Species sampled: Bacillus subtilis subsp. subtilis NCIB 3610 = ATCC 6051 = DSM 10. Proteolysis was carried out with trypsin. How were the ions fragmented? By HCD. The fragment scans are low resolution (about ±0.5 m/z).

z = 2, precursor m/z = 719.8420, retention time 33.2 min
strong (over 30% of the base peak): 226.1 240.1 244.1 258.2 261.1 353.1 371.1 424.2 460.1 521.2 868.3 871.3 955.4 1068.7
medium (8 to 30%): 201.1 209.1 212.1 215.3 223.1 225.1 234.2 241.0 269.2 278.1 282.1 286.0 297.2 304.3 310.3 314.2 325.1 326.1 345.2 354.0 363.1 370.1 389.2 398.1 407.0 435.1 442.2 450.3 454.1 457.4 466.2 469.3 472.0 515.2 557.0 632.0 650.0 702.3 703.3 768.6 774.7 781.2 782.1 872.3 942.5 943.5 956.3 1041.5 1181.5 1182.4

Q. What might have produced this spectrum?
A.
1) EQLLSSMEASESK - 0.99

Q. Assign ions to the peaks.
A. 955.4 y_9 | 240.1 b_2-H2O | 258.2 b_2 | 353.1 b_3-H2O | 371.1 b_3 | 868.3 y_8 | 521.2 y_5 | 450.3 y_4 | 1181.5 y_11 | 781.2 y_7 | 234.2 y_2 | 956.3 y_9 13C | 1182.4 y_11 13C | 363.1 y_3 | 354.0 b_3-H2O 13C | 782.1 y_7 13C | 466.2 b_4-H2O | 345.2 y_3-H2O

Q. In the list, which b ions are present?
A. b2 and b3.

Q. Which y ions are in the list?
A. y2, y3, y4, y5, y7, y8, y9 and y11.

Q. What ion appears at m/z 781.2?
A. For m/z 781.2, the assignment is y_7: the last 7 residues (MEASESK), charge 1+.